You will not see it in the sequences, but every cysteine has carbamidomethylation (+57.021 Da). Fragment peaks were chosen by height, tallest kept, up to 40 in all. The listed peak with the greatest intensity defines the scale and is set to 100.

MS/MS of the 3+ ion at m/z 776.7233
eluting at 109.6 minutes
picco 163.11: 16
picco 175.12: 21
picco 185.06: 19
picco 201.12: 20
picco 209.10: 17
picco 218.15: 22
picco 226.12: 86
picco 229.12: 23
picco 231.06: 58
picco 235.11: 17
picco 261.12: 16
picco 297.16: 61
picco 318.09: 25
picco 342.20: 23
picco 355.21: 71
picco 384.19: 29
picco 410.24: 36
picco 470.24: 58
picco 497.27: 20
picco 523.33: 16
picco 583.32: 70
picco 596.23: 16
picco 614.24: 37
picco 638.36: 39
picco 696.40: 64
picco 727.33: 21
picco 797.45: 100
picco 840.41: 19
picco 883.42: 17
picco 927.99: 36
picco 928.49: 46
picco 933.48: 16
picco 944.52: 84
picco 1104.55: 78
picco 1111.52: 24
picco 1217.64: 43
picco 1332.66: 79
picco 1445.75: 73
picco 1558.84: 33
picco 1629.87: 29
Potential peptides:
1. GVN[+0.9840]DSPQALLDLCFTLLDHAK	90%
Calculated monoisotopic mass: 2327.1467 Da
Error: +0.6 ppm
Explained intensity: 86%
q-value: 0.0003
From protein: L-lysine 2,3-aminomutase (MXAN_4699, Q1D3A8)
Protein positions: 321-341
Protein's organism: Myxococcus xanthus
Observed mass: 2327.148 Da
Assigned peaks:
- y7, 797.45
- internal PQ, 226.12
- y8, 944.52
- y11, 1332.66
- y9, 1104.55
- y12, 1445.75
- y3, 355.21
- y5, 583.32
- y6, 696.40
- internal PQA, 297.16
- y4, 470.24
- internal N[+0.9840]D, 231.06
- y16²⁺ isotope, 928.49
- y10, 1217.64
- internal PQALLD, 638.36
- y16²⁺, 927.99
- internal PQAL, 410.24
- y13, 1558.84
- y14, 1629.87
- internal SPQA, 384.19
- internal N[+0.9840]DS, 318.09
- b11, 1111.52
- internal LD, 229.12
- internal LLD, 342.20
- y2, 218.15
- y2-NH3, 201.12
- b9, 883.42
- internal HA, 209.10
- internal PQALL, 523.33

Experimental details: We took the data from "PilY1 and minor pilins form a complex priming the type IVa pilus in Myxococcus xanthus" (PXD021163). The sample under study is from Myxococcus xanthus DK 1622. Recorded for this sample: strain: DK1622 derivative. Digestion was done with trypsin. Instrument for these spectra: Q Exactive.